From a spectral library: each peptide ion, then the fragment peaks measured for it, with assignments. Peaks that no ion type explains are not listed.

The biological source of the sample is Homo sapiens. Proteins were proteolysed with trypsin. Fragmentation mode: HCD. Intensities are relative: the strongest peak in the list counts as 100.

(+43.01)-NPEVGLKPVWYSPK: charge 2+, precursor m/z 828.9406
129.103 43 y1-H2O
136.076 23 immonium Y
147.113 25 y1
199.108 16 PE-CO internal
226.155 15 y2-H2O
227.103 48 PE internal
244.166 74 y2
326.171 27 PEV internal
331.198 30 y3
367.125 13 b3-NH3
383.190 14 PEVG internal
384.152 31 b3
496.277 12 PEVGL internal
540.242 13 b5
624.374 12 PEVGLK internal
637.370 25 y11++
680.340 13 y5
750.417 100 y13++
820.429 25 precursor-NH3++
820.934 28 precursor-NH3++ isotope
876.462 67 y7
1004.558 27 y8
1174.664 65 y10
1273.735 22 y11
Estimated probability: 99%